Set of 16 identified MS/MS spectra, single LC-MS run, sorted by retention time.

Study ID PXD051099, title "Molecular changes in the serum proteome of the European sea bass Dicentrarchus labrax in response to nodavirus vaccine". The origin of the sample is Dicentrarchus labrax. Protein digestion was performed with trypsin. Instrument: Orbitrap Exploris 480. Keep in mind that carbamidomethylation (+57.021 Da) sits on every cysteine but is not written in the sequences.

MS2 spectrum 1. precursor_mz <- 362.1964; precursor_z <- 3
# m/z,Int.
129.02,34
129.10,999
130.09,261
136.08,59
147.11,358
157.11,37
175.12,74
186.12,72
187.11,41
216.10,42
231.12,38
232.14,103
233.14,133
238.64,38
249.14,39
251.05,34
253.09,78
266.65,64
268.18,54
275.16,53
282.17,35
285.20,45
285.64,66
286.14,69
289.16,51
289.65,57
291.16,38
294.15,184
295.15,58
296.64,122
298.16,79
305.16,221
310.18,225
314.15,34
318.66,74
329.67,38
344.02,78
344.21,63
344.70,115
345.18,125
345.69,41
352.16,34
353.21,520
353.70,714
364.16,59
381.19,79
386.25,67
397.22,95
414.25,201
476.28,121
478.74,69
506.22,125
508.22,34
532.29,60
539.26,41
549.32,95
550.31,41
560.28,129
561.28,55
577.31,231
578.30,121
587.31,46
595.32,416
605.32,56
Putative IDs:
- KHDVEGSGKK - 99%
Modified residues: none; Elemental formula: C45H77N15O16; Theoretical neutral mass: 1083.5673 Da; Precursor error: +0.1 ppm
Interpreted peaks:
mz,ion
129.10,y(1)-H2O
130.09,y(1)-NH3
147.11,y(1)
238.64,y(5)++
249.14,b(2)-NH3
296.64,b(5)-NH3++
305.16,b(5)++
364.16,b(3)-NH3
381.19,b(3)
476.28,y(5)
478.74,y(9)++
587.31,y(6)-H2O
605.32,y(6)

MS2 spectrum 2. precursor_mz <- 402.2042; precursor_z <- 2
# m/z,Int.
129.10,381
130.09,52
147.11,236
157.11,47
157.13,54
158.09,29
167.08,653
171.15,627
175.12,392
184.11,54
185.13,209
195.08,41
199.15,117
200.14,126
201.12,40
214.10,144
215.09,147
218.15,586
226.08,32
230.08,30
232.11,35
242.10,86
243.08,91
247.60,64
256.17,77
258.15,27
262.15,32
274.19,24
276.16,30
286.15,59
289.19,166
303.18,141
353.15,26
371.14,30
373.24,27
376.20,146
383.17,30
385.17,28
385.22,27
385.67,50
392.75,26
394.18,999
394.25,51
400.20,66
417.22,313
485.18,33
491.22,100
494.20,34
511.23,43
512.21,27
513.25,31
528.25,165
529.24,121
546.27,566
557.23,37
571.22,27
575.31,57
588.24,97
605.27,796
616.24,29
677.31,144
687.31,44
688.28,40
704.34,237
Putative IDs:
- VVNDNSR - 99%
Modified residues: none; Elemental formula: C31H54N12O13; Theoretical neutral mass: 802.3933 Da; Precursor error: +0.6 ppm; From protein: Fibrinogen beta chain (fgb, A0A8C4DSN1); Location: 164-170
Interpreted peaks:
mz,ion
157.11,y(1)-H2O
158.09,y(1)-NH3
171.15,a(2)
175.12,y(1)
199.15,b(2)
262.15,y(2)
376.20,y(3)
491.22,y(4)
588.24,y(5)-NH3
605.27,y(5)
687.31,y(6)-NH3
704.34,y(6)

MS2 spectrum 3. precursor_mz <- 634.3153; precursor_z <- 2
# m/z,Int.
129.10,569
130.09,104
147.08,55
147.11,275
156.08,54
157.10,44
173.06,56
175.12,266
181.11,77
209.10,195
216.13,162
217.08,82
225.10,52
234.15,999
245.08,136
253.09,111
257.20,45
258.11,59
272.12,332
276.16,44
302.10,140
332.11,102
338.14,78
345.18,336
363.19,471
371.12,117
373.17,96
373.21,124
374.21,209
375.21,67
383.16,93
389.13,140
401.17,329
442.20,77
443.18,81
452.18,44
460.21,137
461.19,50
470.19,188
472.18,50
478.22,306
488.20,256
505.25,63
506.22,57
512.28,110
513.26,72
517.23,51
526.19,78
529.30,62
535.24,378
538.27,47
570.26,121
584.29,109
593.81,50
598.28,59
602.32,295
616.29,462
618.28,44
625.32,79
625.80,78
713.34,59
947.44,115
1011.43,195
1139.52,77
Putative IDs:
- KKGDTEM[Oxidation]VSEK - 99%
Modified residues: oxidation on M7; Elemental formula: C51H90N14O21S; Theoretical neutral mass: 1266.6126 Da; Precursor error: +2.7 ppm; From protein: Putative IL-4 receptor (LOC127352297, A0A8C4IMX8); Location: 160-170
Interpreted peaks:
mz,ion
129.10,y(1)-H2O
130.09,y(1)-NH3
147.11,y(1)
257.20,b(2)
276.16,y(2)
345.18,y(3)-H2O
363.19,y(3)
506.22,y(9)++
512.28,b(5)-H2O
538.27,y(10)-CH4SO++
570.26,y(10)++
602.32,prec-CH4SO++
625.32,prec-H2O++
625.80,prec-NH3++
947.44,y(9)-CH4SO
1011.43,y(9)
1139.52,y(10)

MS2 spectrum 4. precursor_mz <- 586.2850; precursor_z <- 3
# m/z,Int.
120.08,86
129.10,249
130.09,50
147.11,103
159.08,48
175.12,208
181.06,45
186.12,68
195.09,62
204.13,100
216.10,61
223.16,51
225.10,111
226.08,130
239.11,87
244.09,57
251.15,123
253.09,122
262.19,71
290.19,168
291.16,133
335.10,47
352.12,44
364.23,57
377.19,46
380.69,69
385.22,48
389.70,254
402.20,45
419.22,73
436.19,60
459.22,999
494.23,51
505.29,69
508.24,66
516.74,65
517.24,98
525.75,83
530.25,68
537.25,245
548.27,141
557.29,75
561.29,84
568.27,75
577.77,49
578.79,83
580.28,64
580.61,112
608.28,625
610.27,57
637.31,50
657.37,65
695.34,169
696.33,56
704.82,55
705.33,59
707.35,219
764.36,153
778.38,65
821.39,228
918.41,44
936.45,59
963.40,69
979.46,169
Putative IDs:
- RGYKGTDGTNVATCTR - 99%
Modified residues: only the fixed ones; Elemental formula: C70H117N25O26S; Theoretical neutral mass: 1755.8322 Da; Precursor error: +0.5 ppm
Interpreted peaks:
mz,ion
175.12,y(1)
377.19,b(3)
380.69,b(7)-H2O++
389.70,b(7)++
402.20,y(7)-H2O++
436.19,y(3)
505.29,b(4)
516.74,b(10)-H2O++
517.24,b(10)-NH3++
525.75,b(10)++
537.25,y(4)
580.28,prec-H2O+++
580.61,prec-NH3+++
608.28,y(5)
707.35,y(6)
778.38,b(7)
821.39,y(7)
936.45,b(9)
979.46,y(9)

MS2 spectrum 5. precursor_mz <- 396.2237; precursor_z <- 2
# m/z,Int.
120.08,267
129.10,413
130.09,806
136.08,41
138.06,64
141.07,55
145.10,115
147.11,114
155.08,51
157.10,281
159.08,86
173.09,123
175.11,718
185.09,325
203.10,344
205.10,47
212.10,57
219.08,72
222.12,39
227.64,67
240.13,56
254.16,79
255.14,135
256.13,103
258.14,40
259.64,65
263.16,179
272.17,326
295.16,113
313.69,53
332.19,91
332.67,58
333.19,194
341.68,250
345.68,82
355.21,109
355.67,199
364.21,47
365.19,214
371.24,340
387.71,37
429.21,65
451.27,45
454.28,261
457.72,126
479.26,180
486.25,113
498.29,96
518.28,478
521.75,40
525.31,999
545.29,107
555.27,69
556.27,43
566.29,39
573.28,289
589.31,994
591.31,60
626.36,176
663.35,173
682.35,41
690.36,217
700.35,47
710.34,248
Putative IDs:
- KPSFQGK - 90%
Modified residues: none; Elemental formula: C36H58N10O10; Theoretical neutral mass: 790.4337 Da; Precursor error: -1.1 ppm; From protein: Tetratricopeptide repeat domain 17 (ttc17, A0A8C4I8W4); Location: 21-27
Interpreted peaks:
mz,ion
120.08,imm. F
129.10,y(1)-H2O
130.09,y(1)-NH3
147.11,y(1)
240.13,y(4)++
332.19,y(3)
387.71,prec-NH3++
479.26,y(4)
566.29,y(5)
663.35,y(6)
Likely co-fragmented peptide: TTAM[Oxidation]VPR (2+, m/z 396.21): b(2) 203.10, y(2) 272.17, y(3) 371.24, y(4) 518.28, y(5) 589.31, y(6) 690.36

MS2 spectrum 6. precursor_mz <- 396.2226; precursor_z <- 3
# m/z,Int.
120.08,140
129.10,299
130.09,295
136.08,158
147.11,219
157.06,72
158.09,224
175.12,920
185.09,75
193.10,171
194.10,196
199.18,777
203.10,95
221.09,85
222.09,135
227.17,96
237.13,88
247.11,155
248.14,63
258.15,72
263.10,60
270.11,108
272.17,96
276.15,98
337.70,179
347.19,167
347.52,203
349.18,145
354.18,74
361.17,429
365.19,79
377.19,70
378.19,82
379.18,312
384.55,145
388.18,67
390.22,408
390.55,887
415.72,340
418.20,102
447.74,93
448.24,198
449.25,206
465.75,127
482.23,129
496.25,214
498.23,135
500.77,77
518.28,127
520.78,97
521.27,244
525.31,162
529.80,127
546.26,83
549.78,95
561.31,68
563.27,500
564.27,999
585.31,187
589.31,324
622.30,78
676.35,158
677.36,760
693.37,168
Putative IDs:
- QQKQLEREK - 98%
Modified residues: none; Elemental formula: C49H87N17O17; Theoretical neutral mass: 1185.6466 Da; Precursor error: -0.5 ppm; From protein: Protein FAM107B (A0A8P4GQL6); Location: 115-123
Interpreted peaks:
mz,ion
129.10,y(1)-H2O
130.09,y(1)-NH3
147.11,y(1)
248.14,b(4)-H2O++
258.15,y(2)-H2O
276.15,y(2)
337.70,y(5)++
390.22,prec-H2O+++
390.55,prec-NH3+++
447.74,b(7)-NH3++
496.25,b(4)-NH3
520.78,b(8)++
529.80,y(8)++
561.31,y(4)

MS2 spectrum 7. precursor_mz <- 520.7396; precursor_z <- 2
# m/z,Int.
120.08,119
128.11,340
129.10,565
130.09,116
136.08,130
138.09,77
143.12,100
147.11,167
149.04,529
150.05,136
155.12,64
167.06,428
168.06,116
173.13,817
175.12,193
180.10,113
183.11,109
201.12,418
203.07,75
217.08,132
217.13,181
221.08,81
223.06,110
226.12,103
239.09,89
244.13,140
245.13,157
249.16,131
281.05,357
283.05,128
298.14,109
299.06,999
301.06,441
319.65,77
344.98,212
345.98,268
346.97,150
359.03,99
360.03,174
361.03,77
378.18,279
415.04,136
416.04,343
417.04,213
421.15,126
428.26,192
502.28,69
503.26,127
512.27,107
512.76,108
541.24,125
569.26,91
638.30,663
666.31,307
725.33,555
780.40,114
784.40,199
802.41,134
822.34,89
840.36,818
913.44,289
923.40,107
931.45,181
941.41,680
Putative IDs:
- VTDSPYCAK - 99%
Modified residues: only the fixed ones; Elemental formula: C44H69N11O16S; Theoretical neutral mass: 1039.4644 Da; Precursor error: +0.2 ppm
Interpreted peaks:
mz,ion
129.10,y(1)-H2O
130.09,y(1)-NH3
136.08,imm. Y
147.11,y(1)
173.13,a(2)
183.11,b(2)-H2O
201.12,b(2)
298.14,b(3)-H2O
319.65,y(5)++
378.18,y(3)
421.15,PYC internal
541.24,y(4)
638.30,y(5)
725.33,y(6)
822.34,y(7)-H2O
840.36,y(7)
941.41,y(8)

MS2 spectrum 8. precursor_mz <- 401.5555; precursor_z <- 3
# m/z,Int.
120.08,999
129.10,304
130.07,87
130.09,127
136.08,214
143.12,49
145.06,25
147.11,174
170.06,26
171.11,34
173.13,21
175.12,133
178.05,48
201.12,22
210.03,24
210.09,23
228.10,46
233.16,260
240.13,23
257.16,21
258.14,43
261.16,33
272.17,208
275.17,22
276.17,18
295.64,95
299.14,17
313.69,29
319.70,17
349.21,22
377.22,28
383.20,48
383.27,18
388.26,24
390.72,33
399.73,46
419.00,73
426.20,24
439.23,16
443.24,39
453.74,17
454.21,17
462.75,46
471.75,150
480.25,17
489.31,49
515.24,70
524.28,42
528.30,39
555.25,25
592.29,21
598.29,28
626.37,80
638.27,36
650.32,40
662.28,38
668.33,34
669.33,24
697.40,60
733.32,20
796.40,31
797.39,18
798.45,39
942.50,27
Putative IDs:
- FLGSTAHTLQK - 99%
Modified residues: none; Elemental formula: C54H87N15O16; Theoretical neutral mass: 1201.6455 Da; Precursor error: -0.7 ppm; From protein: Coagulation factor IX (f9a, A0A8P4GQN2); Location: 404-414
Interpreted peaks:
mz,ion
120.08,imm. F
129.10,y(1)-H2O
130.09,y(1)-NH3
143.12,LG-CO internal
145.06,GS internal
147.11,y(1)
171.11,LG internal
233.16,a(2)
257.16,y(2)-H2O
258.14,y(2)-NH3
261.16,b(2)
275.17,y(2)
313.69,y(5)++
349.21,y(6)++
388.26,y(3)
390.72,y(7)-H2O++
399.73,y(7)++
443.24,y(8)++
462.75,y(9)-H2O++
471.75,y(9)++
480.25,HTLQ internal
489.31,y(4)
528.30,y(10)++
626.37,y(5)
697.40,y(6)
797.39,b(8)-H2O
798.45,y(7)
942.50,y(9)

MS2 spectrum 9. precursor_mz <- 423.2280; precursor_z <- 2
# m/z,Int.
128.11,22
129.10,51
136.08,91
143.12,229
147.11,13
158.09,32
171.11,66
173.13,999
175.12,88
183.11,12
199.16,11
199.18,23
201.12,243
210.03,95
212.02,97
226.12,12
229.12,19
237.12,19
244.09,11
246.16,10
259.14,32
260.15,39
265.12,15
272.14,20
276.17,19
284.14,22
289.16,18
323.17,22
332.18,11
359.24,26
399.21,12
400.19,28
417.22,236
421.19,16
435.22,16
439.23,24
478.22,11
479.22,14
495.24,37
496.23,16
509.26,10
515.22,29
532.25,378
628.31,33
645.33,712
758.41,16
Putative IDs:
- SLLDQNR - 99%
Modified residues: none; Elemental formula: C34H60N12O13; Theoretical neutral mass: 844.4403 Da; Precursor error: +1.4 ppm; From protein: Fibrinogen C-terminal domain-containing protein (fga, A0A8C4DM08); Location: 84-90
Interpreted peaks:
mz,ion
158.09,y(1)-NH3
173.13,a(2)
175.12,y(1)
183.11,b(2)-H2O
201.12,b(2)
229.12,LD internal
244.09,DQ internal
272.14,y(2)-NH3
289.16,y(2)
323.17,y(5)++
399.21,y(3)-H2O
400.19,y(3)-NH3
417.22,y(3)
515.22,y(4)-NH3
532.25,y(4)
628.31,y(5)-NH3
645.33,y(5)
758.41,y(6)

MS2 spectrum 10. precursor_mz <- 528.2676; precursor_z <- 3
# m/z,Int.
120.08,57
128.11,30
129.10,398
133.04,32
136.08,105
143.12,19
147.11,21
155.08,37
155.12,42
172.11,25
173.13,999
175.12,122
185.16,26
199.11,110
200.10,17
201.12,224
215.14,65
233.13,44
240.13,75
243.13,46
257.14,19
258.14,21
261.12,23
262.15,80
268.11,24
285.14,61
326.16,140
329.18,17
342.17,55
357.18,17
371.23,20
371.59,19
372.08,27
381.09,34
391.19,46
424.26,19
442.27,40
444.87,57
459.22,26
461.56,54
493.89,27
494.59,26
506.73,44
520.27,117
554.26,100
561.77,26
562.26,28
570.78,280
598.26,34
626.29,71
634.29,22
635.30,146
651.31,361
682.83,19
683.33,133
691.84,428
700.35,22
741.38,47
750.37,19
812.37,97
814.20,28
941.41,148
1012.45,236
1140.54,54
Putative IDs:
- TVLEKAEEYGCKR - 99%
Modified residues: only the fixed ones; Elemental formula: C67H111N19O23S; Theoretical neutral mass: 1581.7821 Da; Precursor error: -0.7 ppm; From protein: protein-glutamine gamma-glutamyltransferase (f13a1b, A0A8C4F060); Location: 511-523
Interpreted peaks:
mz,ion
133.04,imm. C(cam)
136.08,imm. Y
173.13,a(2)
175.12,y(1)
201.12,b(2)
215.14,LE-CO internal
240.13,EK-H2O internal
243.13,LE internal
258.14,EK internal
329.18,EKA internal
342.17,y(5)++
371.23,LEK internal
442.27,LEKA internal
461.56,y(11)+++
494.59,y(12)+++
506.73,y(8)++
520.27,y(4)
561.77,y(9)-H2O++
562.26,y(9)-NH3++
570.78,y(9)++
626.29,y(10)-H2O++
635.30,y(10)++
682.83,y(11)-H2O++
683.33,y(5)
691.84,y(11)++
741.38,y(12)++
812.37,y(6)
941.41,y(7)
1012.45,y(8)
1140.54,y(9)

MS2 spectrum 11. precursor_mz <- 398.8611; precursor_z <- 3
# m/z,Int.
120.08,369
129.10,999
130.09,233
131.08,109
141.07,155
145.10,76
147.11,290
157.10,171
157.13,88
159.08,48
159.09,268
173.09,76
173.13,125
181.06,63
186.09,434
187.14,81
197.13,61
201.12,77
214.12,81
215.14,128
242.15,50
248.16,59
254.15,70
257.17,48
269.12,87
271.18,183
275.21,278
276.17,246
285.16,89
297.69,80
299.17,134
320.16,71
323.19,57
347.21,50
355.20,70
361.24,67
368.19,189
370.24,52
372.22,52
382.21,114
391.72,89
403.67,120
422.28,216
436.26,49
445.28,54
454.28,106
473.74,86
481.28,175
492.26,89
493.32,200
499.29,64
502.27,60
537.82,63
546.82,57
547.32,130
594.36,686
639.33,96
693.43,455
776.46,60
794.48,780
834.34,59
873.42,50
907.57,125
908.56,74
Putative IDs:
- [Gln->pyro-Glu]-QDWHFHLTK - 99%
Modified residues: cyclisation to pyroglutamate on the N-terminus; Elemental formula: C57H75N15O14; Theoretical neutral mass: 1193.5618 Da; Precursor error: -0.3 ppm; From protein: Beta-2-microglobulin (b2m, G9BBW4); Location: 77-85
Interpreted peaks:
mz,ion
120.08,imm. F
129.10,y(1)-H2O
130.09,y(1)-NH3
147.11,y(1)
159.09,imm. W
248.16,y(2)
323.19,y(5)++
361.24,y(3)
391.72,y(6)++
481.28,y(4)-NH3

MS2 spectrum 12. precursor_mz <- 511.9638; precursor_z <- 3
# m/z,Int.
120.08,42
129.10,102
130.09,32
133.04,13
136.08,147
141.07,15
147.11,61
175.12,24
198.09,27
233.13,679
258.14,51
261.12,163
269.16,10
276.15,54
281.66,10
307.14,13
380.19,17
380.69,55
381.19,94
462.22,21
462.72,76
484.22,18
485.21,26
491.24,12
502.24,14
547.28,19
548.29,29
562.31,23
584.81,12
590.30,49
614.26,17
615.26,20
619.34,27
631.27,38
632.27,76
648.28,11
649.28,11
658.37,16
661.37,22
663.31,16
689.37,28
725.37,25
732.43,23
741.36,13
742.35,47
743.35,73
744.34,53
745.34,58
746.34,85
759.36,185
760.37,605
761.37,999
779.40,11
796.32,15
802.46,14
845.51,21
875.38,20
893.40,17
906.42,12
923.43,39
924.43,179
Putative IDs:
- YRGNVVIITNVASK - 90%
Modified residues: none; Elemental formula: C68H116N20O20; Theoretical neutral mass: 1532.8675 Da; Precursor error: +1.4 ppm; From protein: Glutathione peroxidase (A0A8J9RWX6); Location: 53-66
Interpreted peaks:
mz,ion
129.10,y(1)-H2O
130.09,y(1)-NH3
136.08,imm. Y
147.11,y(1)
491.24,b(4)
562.31,a(5)
590.30,b(5)
619.34,y(6)
689.37,b(6)
732.43,y(7)
802.46,b(7)
845.51,y(8)

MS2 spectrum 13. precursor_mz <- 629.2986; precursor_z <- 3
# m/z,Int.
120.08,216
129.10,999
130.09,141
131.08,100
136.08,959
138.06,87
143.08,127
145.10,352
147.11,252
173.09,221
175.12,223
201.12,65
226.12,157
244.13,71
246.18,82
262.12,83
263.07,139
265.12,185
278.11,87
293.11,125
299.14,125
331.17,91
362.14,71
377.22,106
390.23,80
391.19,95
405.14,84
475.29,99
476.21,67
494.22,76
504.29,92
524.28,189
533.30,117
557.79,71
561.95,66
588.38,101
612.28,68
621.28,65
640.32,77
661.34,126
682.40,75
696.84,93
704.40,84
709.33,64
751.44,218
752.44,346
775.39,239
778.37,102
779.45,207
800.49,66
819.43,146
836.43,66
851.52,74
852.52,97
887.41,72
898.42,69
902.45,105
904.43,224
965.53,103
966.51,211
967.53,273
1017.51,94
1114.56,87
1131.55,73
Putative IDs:
- SDKYNFNIENHFTTR - 99%
Modified residues: none; Elemental formula: C83H120N24O27; Theoretical neutral mass: 1884.8755 Da; Precursor error: -0.8 ppm; From protein: Complement component c3-1 (C3, F8R8R0); Location: 1293-1307
Interpreted peaks:
mz,ion
120.08,imm. F
136.08,imm. Y
175.12,y(1)
331.17,y(5)++
377.22,y(3)
476.21,b(4)-H2O
494.22,b(4)
524.28,y(4)
561.95,y(13)+++
661.34,y(5)
696.84,y(11)++
775.39,y(6)
778.37,y(12)++
887.41,y(7)-NH3
904.43,y(7)
1017.51,y(8)
1131.55,y(9)

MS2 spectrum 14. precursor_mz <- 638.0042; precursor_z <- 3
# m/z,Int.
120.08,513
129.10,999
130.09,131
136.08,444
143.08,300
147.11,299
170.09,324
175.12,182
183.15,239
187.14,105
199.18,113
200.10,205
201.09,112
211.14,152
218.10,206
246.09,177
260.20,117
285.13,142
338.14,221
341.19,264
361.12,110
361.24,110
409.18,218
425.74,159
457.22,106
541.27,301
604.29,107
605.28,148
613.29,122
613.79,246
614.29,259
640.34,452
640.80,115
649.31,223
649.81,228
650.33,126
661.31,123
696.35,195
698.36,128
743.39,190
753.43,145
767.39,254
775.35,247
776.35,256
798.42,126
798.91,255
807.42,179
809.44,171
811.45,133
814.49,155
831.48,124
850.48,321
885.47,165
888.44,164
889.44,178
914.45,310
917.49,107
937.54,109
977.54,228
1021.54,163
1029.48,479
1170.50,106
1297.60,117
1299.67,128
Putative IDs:
- AAGVQWNTFKGLEYSLK - 98%
Modified residues: none; Elemental formula: C89H134N22O25; Theoretical neutral mass: 1910.9890 Da; Precursor error: +0.9 ppm
Interpreted peaks:
mz,ion
120.08,imm. F
129.10,y(1)-H2O
130.09,y(1)-NH3
136.08,imm. Y
143.08,b(2)
147.11,y(1)
200.10,b(3)
260.20,y(2)
743.39,y(12)++
798.42,y(13)-H2O++
798.91,y(13)-NH3++
807.42,y(13)++
809.44,y(7)
885.47,y(15)++
937.54,y(8)
Likely co-fragmented peptide: NMDFAMNLYR (2+, m/z 637.79): y(1) 175.12, b(2) 246.09, b(3) 361.12, y(5) 696.35, y(6) 767.39, y(7) 914.45, y(8) 1029.48

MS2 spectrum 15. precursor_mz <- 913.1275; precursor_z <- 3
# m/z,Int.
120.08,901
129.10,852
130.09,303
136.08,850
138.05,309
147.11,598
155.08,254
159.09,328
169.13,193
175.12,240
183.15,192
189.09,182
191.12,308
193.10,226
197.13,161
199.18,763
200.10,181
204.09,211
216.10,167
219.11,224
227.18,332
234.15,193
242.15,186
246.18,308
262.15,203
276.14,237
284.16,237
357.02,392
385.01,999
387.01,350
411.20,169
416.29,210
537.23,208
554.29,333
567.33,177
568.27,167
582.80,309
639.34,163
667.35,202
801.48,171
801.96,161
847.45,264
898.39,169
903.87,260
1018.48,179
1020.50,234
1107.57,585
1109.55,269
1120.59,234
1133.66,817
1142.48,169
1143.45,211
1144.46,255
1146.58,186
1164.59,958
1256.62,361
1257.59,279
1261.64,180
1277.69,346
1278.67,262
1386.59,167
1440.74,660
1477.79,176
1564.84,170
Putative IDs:
- TSLEQSMKDLQAQLGPYTDDLKQK - 90%
Modified residues: none; Elemental formula: C117H193N31O42S; Theoretical neutral mass: 2736.3640 Da; Precursor error: -1.2 ppm; From protein: Apolipoprotein A-IV (A0A8C4DD04); Location: 196-219
Interpreted peaks:
mz,ion
129.10,y(1)-H2O
130.09,y(1)-NH3
136.08,imm. Y
147.11,y(1)
189.09,b(2)
284.16,b(3)-H2O
554.29,y(9)++
582.80,y(10)++
639.34,y(11)++
847.45,y(7)
1107.57,y(9)
1146.58,y(10)-H2O
1164.59,y(10)
1277.69,y(11)

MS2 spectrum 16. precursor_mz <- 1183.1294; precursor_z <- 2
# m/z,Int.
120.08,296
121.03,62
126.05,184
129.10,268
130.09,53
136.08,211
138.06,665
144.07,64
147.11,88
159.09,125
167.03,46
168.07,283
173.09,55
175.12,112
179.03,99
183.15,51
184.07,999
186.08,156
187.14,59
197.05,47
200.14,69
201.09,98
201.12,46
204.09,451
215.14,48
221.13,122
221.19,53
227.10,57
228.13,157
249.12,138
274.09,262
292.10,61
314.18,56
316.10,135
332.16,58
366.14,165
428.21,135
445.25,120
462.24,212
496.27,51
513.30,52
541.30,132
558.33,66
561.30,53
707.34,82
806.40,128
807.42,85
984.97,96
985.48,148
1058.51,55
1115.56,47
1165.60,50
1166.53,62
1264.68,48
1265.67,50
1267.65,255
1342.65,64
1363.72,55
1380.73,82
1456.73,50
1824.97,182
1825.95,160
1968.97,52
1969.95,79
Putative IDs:
- AELNLPSFIIPFTDFVVPSMK - 90%
Modified residues: none; Elemental formula: C113H173N23O30S; Theoretical neutral mass: 2364.2439 Da; Precursor error: +0.1 ppm; From protein: Vitellogenin domain-containing protein (apobb.1, A0A8C4GX89); Location: 2437-2457
Interpreted peaks:
mz,ion
120.08,imm. F
129.10,y(1)-H2O
130.09,y(1)-NH3
147.11,y(1)
173.09,a(2)
201.09,b(2)
428.21,b(4)
462.24,y(4)
513.30,a(5)
541.30,b(5)
561.30,y(5)
1267.65,y(11)
1380.73,y(12)
1824.97,y(16)